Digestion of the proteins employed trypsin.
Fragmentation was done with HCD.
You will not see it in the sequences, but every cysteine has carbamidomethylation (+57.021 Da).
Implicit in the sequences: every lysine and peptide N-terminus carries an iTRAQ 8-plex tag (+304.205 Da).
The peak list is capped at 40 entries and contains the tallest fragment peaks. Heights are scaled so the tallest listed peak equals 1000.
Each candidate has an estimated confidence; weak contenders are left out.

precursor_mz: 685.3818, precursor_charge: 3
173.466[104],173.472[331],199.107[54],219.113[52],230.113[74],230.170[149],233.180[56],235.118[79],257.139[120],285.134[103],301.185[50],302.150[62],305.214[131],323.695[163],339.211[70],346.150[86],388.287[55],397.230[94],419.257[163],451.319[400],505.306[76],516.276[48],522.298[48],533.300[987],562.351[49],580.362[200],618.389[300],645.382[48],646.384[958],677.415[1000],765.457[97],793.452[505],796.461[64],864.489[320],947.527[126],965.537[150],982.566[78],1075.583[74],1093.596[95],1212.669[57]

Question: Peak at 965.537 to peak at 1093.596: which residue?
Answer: The gap is 128.059, which matches glutamine (Q), residue mass 128.059.

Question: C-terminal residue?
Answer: K = lysine.

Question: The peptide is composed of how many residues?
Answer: 12 amino acid residues.

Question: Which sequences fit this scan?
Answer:
* NNIFATQFHPEK - 99%

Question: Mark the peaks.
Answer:
451.319  y1
580.362  y2
677.415  y3
339.211  y3 2+
419.257  b1
533.300  b2
646.384  b3
793.452  b4
864.489  b5
965.537  b6
1093.596  b7
562.351  y2-H2O
796.461  y4-H2O
516.276  b2-NH3
947.527  b6-H2O
1075.583  b7-H2O
505.306  a2
618.389  a3
765.457  a4
219.113  int FA
230.113  int TQ
235.118  int HP
257.139  int FH-CO
285.134  int FH
305.214  cleaved tag

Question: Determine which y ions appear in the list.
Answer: y1, y2 and y3.

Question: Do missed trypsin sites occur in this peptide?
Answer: Zero.